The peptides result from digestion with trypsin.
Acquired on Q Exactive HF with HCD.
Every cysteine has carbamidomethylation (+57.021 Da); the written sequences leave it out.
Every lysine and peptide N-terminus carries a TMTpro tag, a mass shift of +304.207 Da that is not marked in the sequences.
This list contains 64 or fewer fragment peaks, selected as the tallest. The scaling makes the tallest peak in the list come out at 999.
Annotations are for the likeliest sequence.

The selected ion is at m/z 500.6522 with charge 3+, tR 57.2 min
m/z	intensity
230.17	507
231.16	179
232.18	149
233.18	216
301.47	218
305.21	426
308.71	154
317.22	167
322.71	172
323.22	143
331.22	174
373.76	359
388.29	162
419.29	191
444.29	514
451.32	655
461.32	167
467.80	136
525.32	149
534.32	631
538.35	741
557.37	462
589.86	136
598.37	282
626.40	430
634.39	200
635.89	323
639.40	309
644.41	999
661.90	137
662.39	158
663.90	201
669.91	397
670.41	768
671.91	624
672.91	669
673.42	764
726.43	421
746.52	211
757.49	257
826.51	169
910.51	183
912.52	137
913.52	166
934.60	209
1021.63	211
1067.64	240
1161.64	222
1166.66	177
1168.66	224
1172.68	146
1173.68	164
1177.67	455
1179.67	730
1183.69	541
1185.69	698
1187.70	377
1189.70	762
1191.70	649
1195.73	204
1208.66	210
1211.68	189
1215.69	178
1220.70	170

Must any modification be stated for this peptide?
None.

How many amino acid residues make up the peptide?
The peptide has 8 residues.

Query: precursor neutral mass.
1498.935 Da, from (m/z − 1.00728) × 3.

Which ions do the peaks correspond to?
b3-NH3: 644.41
y2: 538.35
y1: 451.32
b2-NH3: 557.37
cleaved tag: 305.21
y4: 726.43
y3: 639.40
b4-NH3: 757.49
y7-H2O: 1021.63
b1++: 231.16
b3++: 331.22
b3-NH3++: 322.71
b1: 461.32
b7++: 525.32

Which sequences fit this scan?
RLSLSTSK
Match probability: 99%
Could also be: nothing close

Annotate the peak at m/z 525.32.
That's b7++ at m/z 525.32, in other words the first 7 residues (RLSLSTS), charge 2+.

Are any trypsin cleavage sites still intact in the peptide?
1 skipped, after R1.

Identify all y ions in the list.
y1, y2, y3 and y4.